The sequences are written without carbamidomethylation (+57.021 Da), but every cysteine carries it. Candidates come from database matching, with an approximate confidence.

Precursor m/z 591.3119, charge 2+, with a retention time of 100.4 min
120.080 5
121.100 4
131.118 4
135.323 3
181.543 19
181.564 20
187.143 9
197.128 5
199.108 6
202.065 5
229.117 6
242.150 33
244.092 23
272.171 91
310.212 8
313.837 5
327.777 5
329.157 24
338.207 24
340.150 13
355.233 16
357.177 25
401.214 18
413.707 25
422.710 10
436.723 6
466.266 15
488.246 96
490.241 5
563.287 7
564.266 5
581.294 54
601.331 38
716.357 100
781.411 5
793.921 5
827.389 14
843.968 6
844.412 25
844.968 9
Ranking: {"[-17.0265]-QLLQDISEPR": 0.99}
Mods: cyclisation to pyroglutamate on the N-terminus; Error: +0.4 ppm; Taxon: Mus musculus; Precursor neutral mass: 1180.609 Da; Order not shown by the fragments: Q1-L3, P9-R10
Peaks accounted for: a(2) = 197.128, int(DI) = 229.117, int(LQ) = 242.150, int(QD) = 244.092, y(2) = 272.171, a(3) = 310.212, b(3) = 338.207, int(LLQ) = 355.233, int(LQD) = 357.177, y(3) = 401.214, y(7)-H2O++ = 413.707, y(7)++ = 422.710, b(4) = 466.266, y(4) = 488.246, b(5)-H2O = 563.287, b(5)-NH3 = 564.266, b(5) = 581.294, y(5) = 601.331, y(6) = 716.357, b(7) = 781.411, y(7)-NH3 = 827.389, y(7) = 844.412

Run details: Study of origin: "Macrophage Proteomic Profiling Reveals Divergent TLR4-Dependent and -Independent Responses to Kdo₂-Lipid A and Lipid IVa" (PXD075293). The sample is from Mus musculus. Recorded for this sample: strain: immortalized bone-marrow-derived macrophages (iBMDM); material: cells; genotype: wild type; treatment: Pam3CSK4 priming then transfected Kdo2-lipid A (double stimulation); time: 6 h priming then 24 h transfection. The protein sample was treated with trypsin for digestion. The instrument was LTQ Orbitrap Elite, and the fragmentation method was HCD.